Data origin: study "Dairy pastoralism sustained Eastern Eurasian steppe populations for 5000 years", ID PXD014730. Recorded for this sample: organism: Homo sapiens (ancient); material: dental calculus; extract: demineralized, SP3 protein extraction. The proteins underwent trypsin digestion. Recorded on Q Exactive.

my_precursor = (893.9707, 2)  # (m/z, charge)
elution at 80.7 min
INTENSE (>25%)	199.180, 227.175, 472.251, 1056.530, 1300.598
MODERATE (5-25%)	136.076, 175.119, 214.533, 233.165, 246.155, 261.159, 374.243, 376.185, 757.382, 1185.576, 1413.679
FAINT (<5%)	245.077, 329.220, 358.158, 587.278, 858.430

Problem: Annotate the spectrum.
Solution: 175.119: y1 | 246.155: y2 | 472.251: y4 | 587.278: y5 | 757.382: y7 | 858.430: y8 | 1056.530: y10 | 1185.576: y11 | 1300.598: y12 | 1413.679: y13 | 227.175: b2 | 374.243: b3 | 199.180: a2 | 233.165: internal LF-28 | 245.077: internal DE | 261.159: internal LF | 358.158: internal LDE | 376.185: internal FLD

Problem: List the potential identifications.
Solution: LLFLDEPTTGLDPEAR
Confidence in the match: confident, 99%